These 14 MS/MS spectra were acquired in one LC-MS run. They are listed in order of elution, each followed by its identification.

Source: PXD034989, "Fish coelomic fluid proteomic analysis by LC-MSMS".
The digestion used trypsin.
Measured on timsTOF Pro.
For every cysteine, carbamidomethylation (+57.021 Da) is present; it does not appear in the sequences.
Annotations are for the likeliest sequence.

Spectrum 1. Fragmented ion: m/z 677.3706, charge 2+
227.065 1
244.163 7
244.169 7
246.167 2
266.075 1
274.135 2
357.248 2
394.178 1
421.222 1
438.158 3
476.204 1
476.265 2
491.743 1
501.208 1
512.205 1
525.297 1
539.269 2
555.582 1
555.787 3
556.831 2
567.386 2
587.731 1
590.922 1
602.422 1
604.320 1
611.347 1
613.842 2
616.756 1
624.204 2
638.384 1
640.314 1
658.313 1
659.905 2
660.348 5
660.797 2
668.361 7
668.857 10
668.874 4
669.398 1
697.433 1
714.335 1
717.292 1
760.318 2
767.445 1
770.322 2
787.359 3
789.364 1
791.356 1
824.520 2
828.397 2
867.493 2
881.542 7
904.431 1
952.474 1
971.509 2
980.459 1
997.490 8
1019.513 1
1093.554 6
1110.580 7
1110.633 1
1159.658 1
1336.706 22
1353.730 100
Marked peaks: 244.163 is y2 +PK; 357.248 is y3 +I; 567.386 is y5 +PI; 824.520 is y7 +KE; 881.542 is y8 +G; 1110.633 is y10 +TQ; 658.313 is b6; 787.359 is b7 +E; 394.178 is b7²⁺; 997.490 is b9 +PI; 1110.580 is b10 +I; 555.787 is b10²⁺; 604.320 is b11²⁺ +P; 227.065 is b2-NH3; 512.205 is b5-H2O; 640.314 is b6-H2O; 770.322 is b7-NH3; 980.459 is b9-NH3; 1093.554 is b10-NH3; 668.361 is prec-H2O²⁺; 668.857 is prec-NH3²⁺; 1353.730 is prec
Peptide call: QDTQGKEPIIPK
Conf.: 99%
Alternative assignments: none close
Molecular formula: C59H100N16O20
Calculated mass: 1352.7300 Da
Share of listed intensity explained: 64%
Cleavages seen: 8 of 11
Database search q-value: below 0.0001

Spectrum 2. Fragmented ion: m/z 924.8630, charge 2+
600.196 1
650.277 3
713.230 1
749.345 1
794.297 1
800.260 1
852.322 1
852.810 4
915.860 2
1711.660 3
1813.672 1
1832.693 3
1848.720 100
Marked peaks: 650.277 is y5; 749.345 is y6 +V; 1711.660 is y14; 713.230 is b6; 800.260 is b7 +S; 794.297 is b13²⁺; 915.860 is prec-H2O²⁺; 1848.720 is prec
Peptide call: HCDADNSHYVCDLDK
Conf.: 90%
Alternative assignments: none close
Molecular formula: C74H109N23O29S2
Calculated mass: 1847.7203 Da
Share of listed intensity explained: 91%
Cleavages seen: 6 of 14
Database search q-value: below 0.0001

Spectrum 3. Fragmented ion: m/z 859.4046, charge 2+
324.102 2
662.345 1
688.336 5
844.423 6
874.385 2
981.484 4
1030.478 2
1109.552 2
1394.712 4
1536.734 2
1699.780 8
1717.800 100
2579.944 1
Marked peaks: 688.336 is y7; 844.423 is y9 +GV; 981.484 is y10 +H; 1109.552 is y11 +Q; 662.345 is y13²⁺ +TL; 1394.712 is y14 +A; 324.102 is b2 +YC; 874.385 is b7; 1030.478 is b9 +GV; 1536.734 is y15-H2O; 1717.800 is prec
Peptide call: YCATLQHGVGSSPGQR
Conf.: 90%
Alternative assignments: none close
Molecular formula: C71H112N24O24S
Calculated mass: 1716.8002 Da
Share of listed intensity explained: 93%
Cleavages seen: 6 of 15
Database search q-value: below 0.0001

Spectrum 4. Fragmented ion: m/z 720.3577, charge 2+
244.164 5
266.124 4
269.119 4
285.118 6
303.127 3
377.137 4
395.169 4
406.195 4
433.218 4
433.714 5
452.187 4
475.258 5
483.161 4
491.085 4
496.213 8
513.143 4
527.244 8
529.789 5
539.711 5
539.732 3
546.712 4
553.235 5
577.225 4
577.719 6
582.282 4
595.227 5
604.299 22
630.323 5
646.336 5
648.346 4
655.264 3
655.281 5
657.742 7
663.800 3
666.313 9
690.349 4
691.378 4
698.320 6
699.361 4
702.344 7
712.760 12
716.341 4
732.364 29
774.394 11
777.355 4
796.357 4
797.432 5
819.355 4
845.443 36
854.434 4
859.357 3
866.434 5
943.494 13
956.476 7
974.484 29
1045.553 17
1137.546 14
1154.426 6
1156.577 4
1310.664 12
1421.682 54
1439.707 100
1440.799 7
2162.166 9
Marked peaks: 646.336 is y6; 774.394 is y7 +Q; 1045.553 is y10 +TGI; 1310.664 is y12 +HQ; 395.169 is b3 +[Acetyl]-SHQ; 496.213 is b4 +T; 553.235 is b5 +G; 666.313 is b6 +I; 433.218 is b8²⁺ +QA; 1156.577 is y11-NH3; 777.355 is b7-NH3; 1439.707 is prec
Peptide call: [Acetyl]-SHQTGIQAAEEVK
Conf.: 90%
Alternative assignments: none close
Molecular formula: C60H98N18O23
Calculated mass: 1438.7052 Da
Share of listed intensity explained: 30%
Cleavages seen: 7 of 12
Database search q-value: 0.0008

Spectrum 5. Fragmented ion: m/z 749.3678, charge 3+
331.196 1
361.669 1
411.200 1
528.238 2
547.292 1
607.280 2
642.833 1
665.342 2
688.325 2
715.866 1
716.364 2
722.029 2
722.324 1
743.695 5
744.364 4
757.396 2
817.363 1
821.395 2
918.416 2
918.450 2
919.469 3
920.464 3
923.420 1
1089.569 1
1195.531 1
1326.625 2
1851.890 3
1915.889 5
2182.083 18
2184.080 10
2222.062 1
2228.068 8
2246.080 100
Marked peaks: 331.196 is y3 +PSK; 688.325 is y7; 817.363 is y8 +E; 918.416 is y9 +T; 528.238 is y10²⁺ +H; 607.280 is y12²⁺ +GT; 1326.625 is y13 +L; 722.324 is b6; 361.669 is b6²⁺; 821.395 is b7 +V; 411.200 is b7²⁺; 920.464 is b8 +V; 1915.889 is b18; 1195.531 is y12-H2O; 757.396 is b7-CH4SO; 1851.890 is b18-CH4SO; 743.695 is prec-NH3³⁺; 2246.080 is prec
Peptide call: RPSAYM[Oxidation]VVLGTHTEGGNEPSK
Conf.: 90%
Alternative assignments: none close
Molecular formula: C95H152N28O33S
Calculated mass: 2245.0797 Da
Share of listed intensity explained: 71%
Cleavages seen: 9 of 20
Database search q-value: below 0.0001

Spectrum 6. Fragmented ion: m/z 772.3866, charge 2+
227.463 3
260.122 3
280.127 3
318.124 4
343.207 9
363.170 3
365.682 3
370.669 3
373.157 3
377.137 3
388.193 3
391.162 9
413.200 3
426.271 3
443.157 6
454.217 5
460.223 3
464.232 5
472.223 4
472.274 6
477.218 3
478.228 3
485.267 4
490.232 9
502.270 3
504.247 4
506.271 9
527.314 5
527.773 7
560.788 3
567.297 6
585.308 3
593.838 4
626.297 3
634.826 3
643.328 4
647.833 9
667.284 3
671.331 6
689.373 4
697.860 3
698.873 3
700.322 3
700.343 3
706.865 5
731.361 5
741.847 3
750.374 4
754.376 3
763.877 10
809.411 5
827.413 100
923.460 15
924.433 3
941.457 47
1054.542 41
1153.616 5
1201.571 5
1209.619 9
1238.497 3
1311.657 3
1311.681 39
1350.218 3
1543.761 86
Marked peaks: 343.207 is y3 +PAR; 506.271 is y4 +Y; 643.328 is y5 +H; 827.413 is y7 +PS; 941.457 is y8 +N; 1054.542 is y9 +L; 527.773 is y9²⁺; 1153.616 is y10 +V; 1311.681 is y12 +TG; 706.865 is y13²⁺ +T; 391.162 is b4; 490.232 is b5 +V; 1201.571 is b11; 626.297 is y5-NH3; 809.411 is y7-H2O; 924.433 is y8-NH3; 647.833 is y12-NH3²⁺; 697.860 is y13-H2O²⁺; 373.157 is b4-H2O; 472.223 is b5-H2O; 585.308 is b6-H2O; 363.170 is a4; 763.877 is prec-NH3²⁺; 1543.761 is prec; 260.122 is TTG internal
Peptide call: MTTGVLNPSHYPAR
Conf.: 99%
Alternative assignments: none close
Molecular formula: C67H106N20O20S
Calculated mass: 1542.7613 Da
Share of listed intensity explained: 73%
Cleavages seen: 9 of 13
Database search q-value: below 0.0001

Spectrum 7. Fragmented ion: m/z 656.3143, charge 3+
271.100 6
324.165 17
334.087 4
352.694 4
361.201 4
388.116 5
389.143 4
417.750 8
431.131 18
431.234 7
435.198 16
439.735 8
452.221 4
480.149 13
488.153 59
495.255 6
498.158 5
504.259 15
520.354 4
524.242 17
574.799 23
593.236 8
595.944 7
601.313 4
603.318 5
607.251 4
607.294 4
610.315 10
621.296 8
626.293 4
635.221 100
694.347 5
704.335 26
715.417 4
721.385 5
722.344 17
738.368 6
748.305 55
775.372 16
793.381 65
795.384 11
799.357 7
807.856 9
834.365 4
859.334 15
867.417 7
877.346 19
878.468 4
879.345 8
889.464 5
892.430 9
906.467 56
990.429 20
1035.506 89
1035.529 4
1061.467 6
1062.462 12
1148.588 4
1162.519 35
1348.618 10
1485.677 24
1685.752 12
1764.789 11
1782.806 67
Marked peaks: 271.100 is y2 +DH; 431.131 is y3 +C; 488.153 is y4 +G; 635.221 is y5 +F; 748.305 is y6 +L; 877.346 is y7 +E; 990.429 is y8 +L; 1061.467 is y9 +A; 1162.519 is y10 +T; 1685.752 is y14; 1782.806 is y15 +P; 906.467 is b8; 610.315 is b11²⁺ +ALE; 859.334 is y7-H2O; 1764.789 is y15-H2O; 601.313 is b11-H2O²⁺; 878.468 is a8; 480.149 is FGCD internal; 524.242 is EEHK internal; 621.296 is PEEHK internal; 722.344 is PEEHKT internal
Peptide call: AIPEEHKTALELFGCDH
Conf.: 99%
Alternative assignments: none close
Molecular formula: C86H131N23O28S
Calculated mass: 1965.9255 Da
Share of listed intensity explained: 53%
Cleavages seen: 11 of 16
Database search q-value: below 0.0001

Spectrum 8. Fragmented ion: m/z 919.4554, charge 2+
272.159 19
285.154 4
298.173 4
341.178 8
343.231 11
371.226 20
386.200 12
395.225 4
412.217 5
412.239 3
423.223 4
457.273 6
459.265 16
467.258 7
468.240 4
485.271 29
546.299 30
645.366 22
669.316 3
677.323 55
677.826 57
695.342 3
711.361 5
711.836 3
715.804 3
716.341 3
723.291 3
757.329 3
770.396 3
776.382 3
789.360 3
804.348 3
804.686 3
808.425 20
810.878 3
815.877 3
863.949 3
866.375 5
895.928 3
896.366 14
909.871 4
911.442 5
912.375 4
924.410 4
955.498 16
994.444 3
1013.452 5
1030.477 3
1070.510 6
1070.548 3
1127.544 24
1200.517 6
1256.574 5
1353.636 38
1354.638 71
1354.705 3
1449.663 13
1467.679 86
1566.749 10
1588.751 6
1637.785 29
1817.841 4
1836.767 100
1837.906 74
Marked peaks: 459.265 is y5; 546.299 is y6 +S; 645.366 is y7 +V; 808.425 is y8 +Y; 955.498 is y9 +F; 1070.510 is y10 +D; 1127.544 is y11 +G; 1256.574 is y12 +E; 1353.636 is y13 +P; 677.323 is y13²⁺; 1467.679 is y14 +N; 1566.749 is y15 +V; 1637.785 is y16 +A; 272.159 is b3 +TVA; 371.226 is b4 +V; 485.271 is b5 +N; 711.361 is b7 +PE; 1030.477 is b10 +GDF; 1449.663 is y14-H2O; 810.878 is y16-NH3²⁺; 467.258 is b5-H2O; 468.240 is b5-NH3; 866.375 is b9-NH3; 1013.452 is b10-NH3; 343.231 is a4; 457.273 is a5; 1837.906 is prec; 285.154 is AVN internal; 677.826 is y13²⁺ iso1
Peptide call: TVAVNPEGDFYVSGGGLR
Conf.: 99%
Alternative assignments: none close
Molecular formula: C81H124N22O27
Calculated mass: 1836.9006 Da
Share of listed intensity explained: 67%
Cleavages seen: 12 of 17
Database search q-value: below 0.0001

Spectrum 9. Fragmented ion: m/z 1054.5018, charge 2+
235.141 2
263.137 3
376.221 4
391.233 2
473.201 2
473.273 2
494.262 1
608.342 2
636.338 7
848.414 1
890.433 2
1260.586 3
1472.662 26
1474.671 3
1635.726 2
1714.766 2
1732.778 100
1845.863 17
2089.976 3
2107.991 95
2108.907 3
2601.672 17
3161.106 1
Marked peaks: 391.233 is y3 +PFK; 890.433 is y7; 1260.586 is y11; 1472.662 is y13 +PD; 1635.726 is y14 +Y; 1732.778 is y15 +P; 1845.863 is y16 +I; 263.137 is b2 +YV; 376.221 is b3 +I; 473.273 is b4 +P; 636.338 is b5 +Y; 848.414 is b7 +PD; 1474.671 is b13; 1714.766 is y15-H2O; 235.141 is a2; 608.342 is a5; 2107.991 is prec; 473.201 is PYPD internal
Peptide call: YVIPYPDGPTDQQNEPFK
Conf.: 90%
Alternative assignments: none close
Molecular formula: C97H138N22O31
Calculated mass: 2106.9898 Da
Share of listed intensity explained: 91%
Cleavages seen: 8 of 17
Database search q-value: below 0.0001

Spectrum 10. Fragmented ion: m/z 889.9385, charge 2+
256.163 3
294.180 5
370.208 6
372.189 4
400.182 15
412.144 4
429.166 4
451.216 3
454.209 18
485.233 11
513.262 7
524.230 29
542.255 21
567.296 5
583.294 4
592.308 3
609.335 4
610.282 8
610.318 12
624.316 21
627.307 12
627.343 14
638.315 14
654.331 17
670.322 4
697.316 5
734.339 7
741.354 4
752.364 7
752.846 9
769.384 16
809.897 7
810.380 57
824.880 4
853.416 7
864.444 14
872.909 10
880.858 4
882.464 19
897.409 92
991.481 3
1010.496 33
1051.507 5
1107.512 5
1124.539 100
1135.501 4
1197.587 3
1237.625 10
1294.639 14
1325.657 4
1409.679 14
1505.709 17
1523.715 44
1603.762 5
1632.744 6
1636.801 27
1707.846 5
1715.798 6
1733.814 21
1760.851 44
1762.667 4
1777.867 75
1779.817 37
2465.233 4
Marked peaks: 294.180 is y2 +FK; 454.209 is y3 +C; 567.296 is y4 +L; 624.316 is y5 +G; 810.380 is y7 +GE; 897.409 is y8 +S; 1010.496 is y9 +L; 1124.539 is y10 +N; 1237.625 is y11 +I; 1294.639 is y12 +G; 1409.679 is y13 +D; 1523.715 is y14 +N; 1636.801 is y15 +I; 1707.846 is y16 +A; 256.163 is b3 +AAI; 370.208 is b4 +N; 485.233 is b5 +D; 542.255 is b6 +G; 769.384 is b8 +IN; 882.464 is b9 +L; 1325.657 is b14; 1632.744 is b16 +CF; 1107.512 is y10-NH3; 610.318 is y11-H2O²⁺; 1505.709 is y14-H2O; 809.897 is y15-H2O²⁺; 638.315 is b7-NH3; 752.364 is b8-NH3; 864.444 is b9-H2O; 372.189 is NLSG internal; 400.182 is INDG internal
Peptide call: AAINDGINLSGEGLCFK
Conf.: 99%
Alternative assignments: none close
Molecular formula: C76H123N21O26S
Calculated mass: 1777.8669 Da
Share of listed intensity explained: 63%
Cleavages seen: 15 of 16
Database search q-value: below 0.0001

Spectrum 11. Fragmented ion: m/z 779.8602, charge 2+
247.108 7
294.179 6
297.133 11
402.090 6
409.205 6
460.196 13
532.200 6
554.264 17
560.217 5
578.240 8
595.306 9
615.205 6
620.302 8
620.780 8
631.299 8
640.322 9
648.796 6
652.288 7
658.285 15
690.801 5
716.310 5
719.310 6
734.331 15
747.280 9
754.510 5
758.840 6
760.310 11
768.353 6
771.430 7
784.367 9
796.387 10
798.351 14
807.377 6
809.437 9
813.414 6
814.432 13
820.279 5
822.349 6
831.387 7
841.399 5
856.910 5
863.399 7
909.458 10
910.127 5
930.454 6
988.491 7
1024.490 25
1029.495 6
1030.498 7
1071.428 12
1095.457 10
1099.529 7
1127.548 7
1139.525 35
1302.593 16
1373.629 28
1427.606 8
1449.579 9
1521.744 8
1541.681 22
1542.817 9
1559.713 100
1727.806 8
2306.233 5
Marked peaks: 554.264 is y4; 796.387 is y6 +LE; 909.458 is y7 +L; 1024.490 is y8 +D; 1139.525 is y9 +D; 1302.593 is y10 +Y; 1373.629 is y11 +A
Peptide call: GQAYDDLLEEFMK
Conf.: 98%
Alternative assignments: none close
Molecular formula: C69H103N15O24S
Calculated mass: 1557.7021 Da
Share of listed intensity explained: 20%
Cleavages seen: 7 of 12
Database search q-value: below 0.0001

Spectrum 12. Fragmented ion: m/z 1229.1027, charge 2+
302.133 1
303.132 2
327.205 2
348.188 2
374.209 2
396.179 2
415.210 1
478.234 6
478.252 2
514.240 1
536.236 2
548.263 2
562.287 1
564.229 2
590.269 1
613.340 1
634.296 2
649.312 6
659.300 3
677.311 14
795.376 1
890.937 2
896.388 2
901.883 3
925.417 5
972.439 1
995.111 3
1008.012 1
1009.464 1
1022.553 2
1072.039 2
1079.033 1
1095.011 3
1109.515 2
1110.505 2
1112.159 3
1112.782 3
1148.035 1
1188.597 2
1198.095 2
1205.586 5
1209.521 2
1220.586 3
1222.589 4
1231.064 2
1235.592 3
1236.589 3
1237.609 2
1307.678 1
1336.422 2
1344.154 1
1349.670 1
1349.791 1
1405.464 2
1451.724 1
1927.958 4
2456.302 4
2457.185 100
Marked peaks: 478.234 is y4; 1235.592 is y11; 890.937 is y16²⁺; 1927.958 is y17 +F; 302.133 is b3 +TAE; 415.210 is b4 +L; 677.311 is b6 +DF; 1109.515 is b10; 1222.589 is b11 +I; 659.300 is b6-H2O; 649.312 is a6; 1220.586 is prec-NH3²⁺; 2457.185 is prec; 1236.589 is y11 iso1
Peptide call: TAELDFPSFTIPLTDLAM[Oxidation]PSM[Oxidation]K
Conf.: 90%
Alternative assignments: none close
Molecular formula: C110H173N23O36S2
Calculated mass: 2456.1855 Da
Share of listed intensity explained: 63%
Cleavages seen: 7 of 21
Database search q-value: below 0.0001

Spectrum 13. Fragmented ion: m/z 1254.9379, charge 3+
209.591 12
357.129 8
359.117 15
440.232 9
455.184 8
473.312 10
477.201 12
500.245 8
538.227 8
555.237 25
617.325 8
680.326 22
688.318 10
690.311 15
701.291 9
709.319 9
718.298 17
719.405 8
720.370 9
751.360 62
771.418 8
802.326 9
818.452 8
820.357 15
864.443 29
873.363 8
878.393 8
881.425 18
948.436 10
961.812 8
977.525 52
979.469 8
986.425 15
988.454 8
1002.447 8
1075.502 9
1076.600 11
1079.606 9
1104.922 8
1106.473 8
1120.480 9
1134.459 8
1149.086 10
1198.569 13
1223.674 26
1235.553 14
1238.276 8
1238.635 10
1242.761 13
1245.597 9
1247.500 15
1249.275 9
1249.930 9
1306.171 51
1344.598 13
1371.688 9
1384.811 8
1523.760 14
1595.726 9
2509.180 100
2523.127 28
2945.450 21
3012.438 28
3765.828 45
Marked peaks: 680.326 is y6; 751.360 is y7 +A; 864.443 is y8 +I; 977.525 is y9 +L; 1076.600 is y10 +V; 1223.674 is y11 +F; 1149.086 is y22²⁺; 1306.171 is y26²⁺; 1371.688 is y27²⁺ +M; 359.117 is b3 +EDN; 555.237 is b5 +PV; 718.298 is b6 +Y; 3012.438 is b29; 802.326 is b7-NH3; 1134.459 is b10-H2O; 2523.127 is b25-NH3; 690.311 is a6; 1249.275 is prec-NH3³⁺; 473.312 is FVLI internal
Peptide call: EDNPVYTTTMTGGVQGAESQSTLTAFVLIAMTEATK
Conf.: 90%
Alternative assignments: none close
Molecular formula: C161H260N40O59S2
Calculated mass: 3761.8016 Da
Share of listed intensity explained: 43%
Cleavages seen: 12 of 35
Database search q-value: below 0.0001

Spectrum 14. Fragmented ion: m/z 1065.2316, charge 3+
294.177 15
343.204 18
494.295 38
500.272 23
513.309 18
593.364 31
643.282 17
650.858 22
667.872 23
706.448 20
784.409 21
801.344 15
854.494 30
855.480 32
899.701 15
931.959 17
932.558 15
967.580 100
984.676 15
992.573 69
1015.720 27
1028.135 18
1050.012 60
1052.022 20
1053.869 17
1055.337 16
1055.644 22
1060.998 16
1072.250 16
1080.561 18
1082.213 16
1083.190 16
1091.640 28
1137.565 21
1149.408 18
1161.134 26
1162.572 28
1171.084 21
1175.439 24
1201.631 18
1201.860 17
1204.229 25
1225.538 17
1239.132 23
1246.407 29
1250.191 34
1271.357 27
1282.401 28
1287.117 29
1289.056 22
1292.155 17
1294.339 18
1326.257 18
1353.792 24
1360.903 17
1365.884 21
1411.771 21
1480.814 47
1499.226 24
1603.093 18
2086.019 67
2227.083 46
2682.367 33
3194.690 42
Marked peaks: 294.177 is y2 +FK; 494.295 is y4 +SI; 593.364 is y5 +V; 706.448 is y6 +L; 992.573 is y9 +NTA; 1091.640 is y10 +V; 1480.814 is y13 +FNQ; 1050.012 is y19²⁺; 2227.083 is y20 +Q; 2682.367 is y24; 854.494 is b8; 967.580 is b9 +L
Peptide call: VADILTQLLQTDDSAEFNQVNTALVSIFK
Conf.: 90%
Alternative assignments: none close
Molecular formula: C142H229N35O48
Calculated mass: 3192.6554 Da
Share of listed intensity explained: 31%
Cleavages seen: 11 of 28
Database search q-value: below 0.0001